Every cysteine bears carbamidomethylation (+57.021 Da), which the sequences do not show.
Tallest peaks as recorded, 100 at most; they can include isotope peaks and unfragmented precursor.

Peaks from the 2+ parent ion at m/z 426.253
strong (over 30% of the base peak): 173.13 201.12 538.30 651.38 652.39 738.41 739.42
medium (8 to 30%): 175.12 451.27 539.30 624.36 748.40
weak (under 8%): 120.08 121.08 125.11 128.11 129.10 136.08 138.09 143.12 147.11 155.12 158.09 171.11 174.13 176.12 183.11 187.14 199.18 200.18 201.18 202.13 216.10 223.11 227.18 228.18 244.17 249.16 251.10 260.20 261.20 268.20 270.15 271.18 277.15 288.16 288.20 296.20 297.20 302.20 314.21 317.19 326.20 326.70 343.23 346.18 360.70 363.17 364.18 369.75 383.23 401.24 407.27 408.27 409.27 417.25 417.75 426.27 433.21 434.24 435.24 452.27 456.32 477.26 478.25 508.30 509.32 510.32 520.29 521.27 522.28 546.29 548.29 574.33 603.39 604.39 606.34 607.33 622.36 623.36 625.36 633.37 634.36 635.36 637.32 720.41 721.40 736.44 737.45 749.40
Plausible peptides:
  LSISYLR, near certain
Calculated monoisotopic mass: 850.4913 Da; Bonds covered: 6 of 6; Neutral mass: 850.491 Da; Residues whose order the peaks leave open: none
Fragment matches: [(136.08, "imm(Y)"), (158.09, "y1-NH3"), (173.13, "a2"), (174.13, "a2 iso1"), (175.12, "y1"), (176.12, "y1 iso1"), (183.11, "b2-H2O"), (201.12, "b2"), (202.13, "b2 iso1"), (223.11, "SY-CO internal"), (249.16, "YL-CO internal"), (251.10, "SY internal"), (270.15, "SIS-H2O internal"), (271.18, "y2-NH3"), (277.15, "YL internal"), (288.16, "SIS internal"), (288.20, "y2"), (296.20, "b3-H2O"), (297.20, "b3-H2O iso1"), (314.21, "b3"), (317.19, "y5-H2O 2+"), (326.20, "y5 2+"), (326.70, "y5 2+ iso1"), (360.70, "y6-H2O 2+"), (383.23, "b4-H2O"), (401.24, "b4"), (417.25, "precursor-H2O 2+"), (417.75, "precursor-H2O 2+ iso1"), (434.24, "y3-NH3"), (435.24, "y3-NH3 iso1"), (451.27, "y3"), (452.27, "y3 iso1"), (520.29, "y4-H2O"), (521.27, "y4-NH3"), (522.28, "y4-NH3 iso1"), (538.30, "y4"), (539.30, "y4 iso1"), (546.29, "b5-H2O"), (633.37, "y5-H2O"), (634.36, "y5-NH3"), (635.36, "y5-NH3 iso1"), (651.38, "y5"), (652.39, "y5 iso1"), (720.41, "y6-H2O"), (721.40, "y6-H2O iso1"), (738.41, "y6"), (739.42, "y6 iso1")]

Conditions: Recorded for this sample: run type: standard. Frag. method: HCD. These are synthetic peptides, not a digest.